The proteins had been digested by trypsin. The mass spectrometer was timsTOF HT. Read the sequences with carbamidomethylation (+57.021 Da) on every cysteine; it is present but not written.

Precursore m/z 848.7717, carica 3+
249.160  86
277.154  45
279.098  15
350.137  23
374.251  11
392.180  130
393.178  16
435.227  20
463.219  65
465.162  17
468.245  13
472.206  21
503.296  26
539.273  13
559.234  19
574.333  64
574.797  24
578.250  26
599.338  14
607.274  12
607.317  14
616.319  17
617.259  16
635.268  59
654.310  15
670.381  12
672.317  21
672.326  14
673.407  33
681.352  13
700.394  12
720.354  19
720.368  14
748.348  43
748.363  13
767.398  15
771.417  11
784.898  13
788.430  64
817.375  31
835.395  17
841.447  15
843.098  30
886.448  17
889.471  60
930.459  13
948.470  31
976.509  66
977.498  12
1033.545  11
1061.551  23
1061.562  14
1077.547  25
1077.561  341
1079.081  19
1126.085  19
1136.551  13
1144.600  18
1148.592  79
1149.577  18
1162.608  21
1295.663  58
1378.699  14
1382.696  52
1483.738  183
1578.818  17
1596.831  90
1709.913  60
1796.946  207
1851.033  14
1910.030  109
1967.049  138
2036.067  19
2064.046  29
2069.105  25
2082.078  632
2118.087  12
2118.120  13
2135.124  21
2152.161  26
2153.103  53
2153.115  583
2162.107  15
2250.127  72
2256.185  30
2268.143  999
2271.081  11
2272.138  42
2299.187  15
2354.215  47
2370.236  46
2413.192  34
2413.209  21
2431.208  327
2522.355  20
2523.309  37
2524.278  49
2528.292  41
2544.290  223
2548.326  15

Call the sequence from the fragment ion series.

The precursor ion at m/z 848.7717 carries charge 3+, so its neutral mass is 2543.293 Da.

y series | from C-terminus | start H2O + H+ (19.018):
y ion 374.251: +355.233 = a gap (residues unknown)
y ion 503.296: +129.045 = E
y ion 574.333: +71.037 = A
y ion 673.407: +99.074 = V
y ion 788.430: +115.023 = D
y ion 889.471: +101.041 = T
y ion 976.509: +87.038 = S
y ion 1077.547: +101.038 = T
y ion 1148.592: +71.045 = A
y ion 1295.663: +147.071 = F
y ion 1382.696: +87.033 = S
y ion 1483.738: +101.042 = T
y ion 1596.831: +113.093 = L/I
y ion 1709.913: +113.082 = L/I
y ion 1796.946: +87.033 = S
y ion 1910.030: +113.084 = L/I
y ion 1967.049: +57.019 = G
y ion 2082.078: +115.029 = maybe D
y ion 2153.103: +71.025 = A
y ion 2268.143: +115.040 = D
y ion 2431.208: +163.065 = Y
Last y ion to whole peptide (MH+): 113.09 = L/I

The b ladder begins at 1.007 (a proton) and is read from the N-terminus:
b2 277.154: +276.147 = a gap that fits L/I + Y (order open)
b3 392.180: +115.026 = D
b4 463.219: +71.039 = A
b5 578.250: +115.031 = maybe D
b6 635.268: +57.018 = G
b7 748.348: +113.080 = L/I
b8 835.395: +87.047 = S
b9 948.470: +113.075 = L/I
b10 1061.551: +113.081 = L/I
b11 1162.608: +101.057 = T

These steps get as far as LYDA<gap 115.031>GLSLLTSFATSTDVAE<gap 355.233>, leaving the gaps open. L stands for leucine or isoleucine, which have the same mass.

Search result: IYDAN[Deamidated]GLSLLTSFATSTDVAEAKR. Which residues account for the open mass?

115.031: N[Deamidated], 115.027 by calculation
355.233: AKR, 355.233 by calculation
The whole peptide comes to 2543.276 Da, against 2543.293 measured.

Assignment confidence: 99%
Peak annotations:
  2268.143 y22
  2082.078 y20
  2431.208 y23
  2544.290 parent
  1796.946 y17
  1483.738 y14
  1967.049 y19
  392.180 b3
  1910.030 y18
  1596.831 y15
  249.160 a2
  1148.592 y11
  2250.127 y22-H2O
  976.509 y9
  463.219 b4
  574.333 y5
  788.430 y7
  1709.913 y16
  889.471 y8
  635.268 b6
  1295.663 y12
  2153.103 y21
  1382.696 y13
  277.154 b2
  748.348 b7
  2413.192 y23-H2O
  673.407 y6
  817.375 b8-H2O
  948.470 b9
  843.098 parent-NH3+++
  2064.046 y20-H2O
  578.250 b5
  503.296 y4
  1077.547 y10
  574.797 y11++
  1061.551 b10
  350.137 YDA internal
  1162.608 b11
  2135.124 y21-H2O
  435.227 a4
  720.354 a7
  1144.600 b11-H2O
  835.395 b8
  465.162 YDAN[Deamidated] internal
  1578.818 y15-H2O
  617.259 b6-H2O
  279.098 YD internal
  1378.699 b13-H2O
  930.459 b9-H2O
  539.273 y10++
  607.274 a6
  374.251 y3